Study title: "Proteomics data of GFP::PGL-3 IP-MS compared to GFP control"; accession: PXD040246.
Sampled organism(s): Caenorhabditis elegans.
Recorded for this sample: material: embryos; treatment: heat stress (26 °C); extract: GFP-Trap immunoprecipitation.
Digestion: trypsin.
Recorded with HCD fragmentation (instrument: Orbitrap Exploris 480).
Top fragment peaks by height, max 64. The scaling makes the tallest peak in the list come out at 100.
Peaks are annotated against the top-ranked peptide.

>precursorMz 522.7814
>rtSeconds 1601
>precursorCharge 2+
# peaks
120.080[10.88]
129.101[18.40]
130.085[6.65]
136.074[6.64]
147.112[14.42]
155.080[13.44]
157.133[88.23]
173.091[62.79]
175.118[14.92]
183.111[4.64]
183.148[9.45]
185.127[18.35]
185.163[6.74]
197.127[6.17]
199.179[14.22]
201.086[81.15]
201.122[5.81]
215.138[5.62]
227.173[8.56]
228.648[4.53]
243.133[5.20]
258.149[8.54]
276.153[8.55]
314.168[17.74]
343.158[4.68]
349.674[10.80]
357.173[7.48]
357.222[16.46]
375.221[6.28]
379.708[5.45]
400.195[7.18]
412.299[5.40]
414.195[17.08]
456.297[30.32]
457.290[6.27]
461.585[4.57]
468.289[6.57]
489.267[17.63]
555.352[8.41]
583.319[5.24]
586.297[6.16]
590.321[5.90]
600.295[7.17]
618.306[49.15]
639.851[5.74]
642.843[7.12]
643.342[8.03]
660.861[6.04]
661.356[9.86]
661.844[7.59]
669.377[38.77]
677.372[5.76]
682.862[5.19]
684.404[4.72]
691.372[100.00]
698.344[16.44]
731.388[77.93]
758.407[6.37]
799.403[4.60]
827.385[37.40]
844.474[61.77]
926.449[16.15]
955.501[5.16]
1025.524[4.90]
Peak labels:
147.11	y1+
276.15	y2+
375.22	y3+
489.27	y4+
618.31	y5+
731.39	y6+
844.47	y7+
201.09	b2+
314.17	b3+
129.10	y1-H2O+
130.09	y1-NH3+
600.30	y5-H2O+
955.50	y8-H2O+
173.09	a2+
343.16	ENV internal
357.17	LEN internal
ID: AEILENVEK, confident, 99%
Modifications: none; Calculated mass: 1043.5499 Da; Intensity explained: 41%; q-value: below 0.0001; Species: Caenorhabditis elegans; Observed mass: 1043.548 Da; Residues whose order the peaks leave open: A1-E2